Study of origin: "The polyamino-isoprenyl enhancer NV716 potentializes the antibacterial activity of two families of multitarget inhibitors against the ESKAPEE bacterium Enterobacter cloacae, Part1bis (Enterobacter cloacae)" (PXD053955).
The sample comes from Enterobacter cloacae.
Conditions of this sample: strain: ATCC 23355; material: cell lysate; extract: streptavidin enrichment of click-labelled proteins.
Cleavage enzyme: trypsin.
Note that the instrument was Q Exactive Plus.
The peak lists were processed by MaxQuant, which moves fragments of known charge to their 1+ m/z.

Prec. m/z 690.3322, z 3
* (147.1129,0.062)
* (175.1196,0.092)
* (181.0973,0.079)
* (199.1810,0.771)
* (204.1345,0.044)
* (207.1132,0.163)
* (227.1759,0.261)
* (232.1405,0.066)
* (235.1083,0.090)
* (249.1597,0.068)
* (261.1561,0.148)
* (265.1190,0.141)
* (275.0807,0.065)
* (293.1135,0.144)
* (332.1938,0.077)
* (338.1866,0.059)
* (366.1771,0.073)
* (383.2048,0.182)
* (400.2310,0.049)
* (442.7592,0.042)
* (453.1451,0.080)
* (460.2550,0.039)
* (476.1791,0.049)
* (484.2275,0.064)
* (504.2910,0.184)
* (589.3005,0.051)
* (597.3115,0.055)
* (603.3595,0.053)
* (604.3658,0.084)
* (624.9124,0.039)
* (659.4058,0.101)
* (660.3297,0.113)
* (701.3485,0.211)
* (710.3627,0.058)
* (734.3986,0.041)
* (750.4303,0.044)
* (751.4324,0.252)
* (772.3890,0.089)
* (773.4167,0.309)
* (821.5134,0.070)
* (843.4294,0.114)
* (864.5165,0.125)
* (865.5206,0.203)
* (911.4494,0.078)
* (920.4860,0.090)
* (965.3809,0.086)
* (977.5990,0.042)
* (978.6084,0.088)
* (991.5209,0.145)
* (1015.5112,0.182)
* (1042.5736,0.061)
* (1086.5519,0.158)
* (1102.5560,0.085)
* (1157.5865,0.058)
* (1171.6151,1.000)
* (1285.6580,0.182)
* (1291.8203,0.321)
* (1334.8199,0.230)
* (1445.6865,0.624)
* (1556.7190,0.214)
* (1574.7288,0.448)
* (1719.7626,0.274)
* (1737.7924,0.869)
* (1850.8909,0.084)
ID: LLYEC[Carbamidomethyl]NPM[Carbamidomethyl]AFLAEQAGGK [tentative]; LLYE[Carbamidomethyl]C[Carbamidomethyl]NPMAFLAEQAGGK [doubtful]
Same sequence; the site is what is uncertain.
Fragment ions (first sequence):
* (147.1129,0.062) y1
* (175.1196,0.092) ?
* (181.0973,0.079) ?
* (199.1810,0.771) a2
* (204.1345,0.044) y2
* (207.1132,0.163) ?
* (227.1759,0.261) b2
* (232.1405,0.066) ?
* (235.1083,0.090) ?
* (249.1597,0.068) ?
* (261.1561,0.148) y3
* (265.1190,0.141) ?
* (275.0807,0.065) ?
* (293.1135,0.144) ?
* (332.1938,0.077) y4
* (338.1866,0.059) ?
* (366.1771,0.073) ?
* (383.2048,0.182) ?
* (400.2310,0.049) ?
* (442.7592,0.042) ?
* (453.1451,0.080) YEC[Carbamidomethyl] internal
* (460.2550,0.039) y5
* (476.1791,0.049) ?
* (484.2275,0.064) ?
* (504.2910,0.184) ?
* (589.3005,0.051) y6
* (597.3115,0.055) ?
* (603.3595,0.053) ?
* (604.3658,0.084) ?
* (624.9124,0.039) ?
* (659.4058,0.101) ?
* (660.3297,0.113) y7
* (701.3485,0.211) ?
* (710.3627,0.058) ?
* (734.3986,0.041) ?
* (750.4303,0.044) ?
* (751.4324,0.252) ?
* (772.3890,0.089) ?
* (773.4167,0.309) y8
* (821.5134,0.070) ?
* (843.4294,0.114) ?
* (864.5165,0.125) ?
* (865.5206,0.203) ?
* (911.4494,0.078) ?
* (920.4860,0.090) y9
* (965.3809,0.086) ?
* (977.5990,0.042) ?
* (978.6084,0.088) ?
* (991.5209,0.145) y10
* (1015.5112,0.182) ?
* (1042.5736,0.061) ?
* (1086.5519,0.158) ?
* (1102.5560,0.085) ?
* (1157.5865,0.058) ?
* (1171.6151,1.000) ?
* (1285.6580,0.182) ?
* (1291.8203,0.321) ?
* (1334.8199,0.230) ?
* (1445.6865,0.624) ?
* (1556.7190,0.214) ?
* (1574.7288,0.448) ?
* (1719.7626,0.274) ?
* (1737.7924,0.869) b14
* (1850.8909,0.084) ?